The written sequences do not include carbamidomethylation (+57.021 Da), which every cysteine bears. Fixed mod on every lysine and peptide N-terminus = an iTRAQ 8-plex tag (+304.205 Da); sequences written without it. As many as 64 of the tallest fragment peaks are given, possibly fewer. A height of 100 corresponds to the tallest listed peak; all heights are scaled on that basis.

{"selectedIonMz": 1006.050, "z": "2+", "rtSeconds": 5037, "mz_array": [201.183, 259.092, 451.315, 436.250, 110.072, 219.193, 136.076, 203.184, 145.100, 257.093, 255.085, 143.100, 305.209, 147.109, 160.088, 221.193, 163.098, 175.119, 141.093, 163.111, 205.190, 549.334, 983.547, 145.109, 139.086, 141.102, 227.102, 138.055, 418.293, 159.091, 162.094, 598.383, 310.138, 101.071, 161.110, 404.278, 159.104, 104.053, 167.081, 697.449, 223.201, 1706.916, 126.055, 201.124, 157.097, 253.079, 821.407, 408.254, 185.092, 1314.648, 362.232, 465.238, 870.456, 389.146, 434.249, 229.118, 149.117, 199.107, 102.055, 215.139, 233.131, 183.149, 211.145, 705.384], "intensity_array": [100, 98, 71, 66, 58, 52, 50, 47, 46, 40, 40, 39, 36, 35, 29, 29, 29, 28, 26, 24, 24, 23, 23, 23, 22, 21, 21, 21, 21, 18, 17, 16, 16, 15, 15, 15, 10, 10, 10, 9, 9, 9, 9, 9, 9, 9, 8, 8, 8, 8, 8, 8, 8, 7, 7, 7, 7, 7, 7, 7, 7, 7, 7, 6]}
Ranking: {"MLSSFLSEDVFK": "near certain"}
Chemical formula: C78[13C]14H147N19[15N]2O26S | Monoisotopic mass: 2010.0957 Da | Share of listed intensity explained: 20% | Cleavages seen: 7 of 11 | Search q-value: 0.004 | From protein: Aminopeptidase N (ANPEP, P15144) | Measured neutral mass: 2010.085 Da
Marked peaks: 451.315 y1, 598.383 y2, 697.449 y3, 436.250 b1, 549.334 b2, 870.456 b5, 983.547 b6, 1314.648 b9, 705.384 b4-H2O, 408.254 a1, 102.055 immonium E, 104.053 immonium M, 305.209 intact tag

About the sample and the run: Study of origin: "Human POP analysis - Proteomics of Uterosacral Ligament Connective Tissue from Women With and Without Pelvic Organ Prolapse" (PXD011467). The specimen is from Homo sapiens. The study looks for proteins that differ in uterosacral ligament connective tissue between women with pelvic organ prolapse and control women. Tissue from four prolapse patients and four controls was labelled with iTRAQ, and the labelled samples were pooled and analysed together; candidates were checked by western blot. Experimental condition: material: uterosacral ligament connective tissue. Proteins were digested with trypsin. Instrument | Q Exactive.